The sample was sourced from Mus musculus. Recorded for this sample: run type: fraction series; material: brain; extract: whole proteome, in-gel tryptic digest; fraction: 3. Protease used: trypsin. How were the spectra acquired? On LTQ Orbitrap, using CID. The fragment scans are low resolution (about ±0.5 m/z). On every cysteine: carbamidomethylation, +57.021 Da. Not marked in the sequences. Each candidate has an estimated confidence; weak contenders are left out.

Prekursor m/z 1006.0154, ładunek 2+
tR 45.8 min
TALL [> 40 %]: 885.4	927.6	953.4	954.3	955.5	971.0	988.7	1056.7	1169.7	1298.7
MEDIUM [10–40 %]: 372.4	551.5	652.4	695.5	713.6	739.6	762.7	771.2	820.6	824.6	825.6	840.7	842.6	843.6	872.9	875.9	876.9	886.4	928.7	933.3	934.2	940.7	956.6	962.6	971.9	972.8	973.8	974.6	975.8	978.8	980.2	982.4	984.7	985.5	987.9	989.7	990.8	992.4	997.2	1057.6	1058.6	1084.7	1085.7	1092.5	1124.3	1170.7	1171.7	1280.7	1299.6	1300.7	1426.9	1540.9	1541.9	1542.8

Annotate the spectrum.
551.5 (y4); 652.4 (y5); 739.6 (y6); 840.7 (y7); 927.6 (y8); 1056.7 (y9); 1169.7 (y10); 1298.7 (y11); 1426.9 (y12); 1540.9 (y13); 771.2 (y13++); 820.6 (y14++); 885.4 (y15++); 372.4 (b3); 713.6 (b6); 842.6 (b7); 1084.7 (b9); 1280.7 (y11-H2O); 695.5 (b6-H2O); 824.6 (b7-H2O); 997.2 (p-H2O++); 825.6 (b7-H2O iso1); 843.6 (b7 iso1); 928.7 (y8 iso1); 1057.6 (y9 iso1); 1085.7 (b9 iso1); 1170.7 (y10 iso1); 1299.6 (y11 iso1); 1541.9 (y13 iso1)

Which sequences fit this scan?
LEEVNKEIESTSTYQLK, probability 99%

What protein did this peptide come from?
Nitric oxide synthase 1 (Nos1, Q9Z0J4), residues 381 to 397 (other genes whose proteins hold it: 1).